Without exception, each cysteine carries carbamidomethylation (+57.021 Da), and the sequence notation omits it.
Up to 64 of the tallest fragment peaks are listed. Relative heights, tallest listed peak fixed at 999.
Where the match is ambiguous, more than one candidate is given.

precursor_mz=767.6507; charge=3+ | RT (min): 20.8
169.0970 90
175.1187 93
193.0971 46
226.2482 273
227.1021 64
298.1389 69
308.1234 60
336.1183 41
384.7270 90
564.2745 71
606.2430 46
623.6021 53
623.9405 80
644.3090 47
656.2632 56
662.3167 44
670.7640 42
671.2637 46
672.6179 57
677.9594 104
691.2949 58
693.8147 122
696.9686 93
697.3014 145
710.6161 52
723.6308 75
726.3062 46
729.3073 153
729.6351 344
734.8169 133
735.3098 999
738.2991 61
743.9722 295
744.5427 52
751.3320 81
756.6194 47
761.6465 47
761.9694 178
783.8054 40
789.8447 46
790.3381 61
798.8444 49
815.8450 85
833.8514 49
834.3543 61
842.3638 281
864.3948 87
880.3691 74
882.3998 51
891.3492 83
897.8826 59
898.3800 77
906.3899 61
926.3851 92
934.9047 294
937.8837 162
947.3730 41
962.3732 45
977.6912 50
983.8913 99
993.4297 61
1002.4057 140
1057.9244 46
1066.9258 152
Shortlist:
#1 APEEDEEDSGDEDDDRPPKR, probability 99%
Mass error: -0.4 ppm
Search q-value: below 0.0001
Observed mass: 2299.930 Da
Stretches of unproven order: S9-D11, E12-D14, D15-K19
Interpreted peaks:
743.9722  y19^3
761.9694  precursor-NH3^3
937.8837  y16^2
1066.9258  y18^2
1002.4057  y17^2
693.8147  y12^2
175.1187  y1
169.0970  b2
384.7270  y6^2
815.8450  y14^2
751.3320  y13^2
880.3691  y15^2
564.2745  y9^2
298.1389  b3
761.6465  precursor-H2O^3
1057.9244  y18-H2O^2

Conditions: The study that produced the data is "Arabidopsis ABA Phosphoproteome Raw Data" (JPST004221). The biological material was derived from Arabidopsis thaliana. Digest: trypsin. Acquired on Q Exactive with HCD.